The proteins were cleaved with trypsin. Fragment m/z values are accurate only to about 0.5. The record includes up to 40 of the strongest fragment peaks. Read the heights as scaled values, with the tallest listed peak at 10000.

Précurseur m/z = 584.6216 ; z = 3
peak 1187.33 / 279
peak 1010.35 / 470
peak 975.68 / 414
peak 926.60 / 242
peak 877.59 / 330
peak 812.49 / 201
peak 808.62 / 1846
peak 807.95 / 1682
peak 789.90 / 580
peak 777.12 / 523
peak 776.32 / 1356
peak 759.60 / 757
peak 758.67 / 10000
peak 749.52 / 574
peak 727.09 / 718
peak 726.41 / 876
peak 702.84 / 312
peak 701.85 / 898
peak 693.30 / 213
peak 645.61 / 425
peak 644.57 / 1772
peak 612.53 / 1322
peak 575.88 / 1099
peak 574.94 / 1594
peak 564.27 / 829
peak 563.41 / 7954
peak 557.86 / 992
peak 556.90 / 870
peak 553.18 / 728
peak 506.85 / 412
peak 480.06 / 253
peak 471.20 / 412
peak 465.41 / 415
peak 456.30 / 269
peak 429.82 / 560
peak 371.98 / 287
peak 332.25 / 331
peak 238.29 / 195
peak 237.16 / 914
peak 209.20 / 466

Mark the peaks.
975.68 -> y8, 644.57 -> y11^2+, 701.85 -> y12^2+, 758.67 -> y13^2+, 807.95 -> y14^2+, 237.16 -> b2, 465.41 -> b4, 456.30 -> y4-NH3, 332.25 -> b3-H2O, 209.20 -> a2

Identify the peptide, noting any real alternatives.
  HVLDNPTPEM(+15.99)EAARR [99%]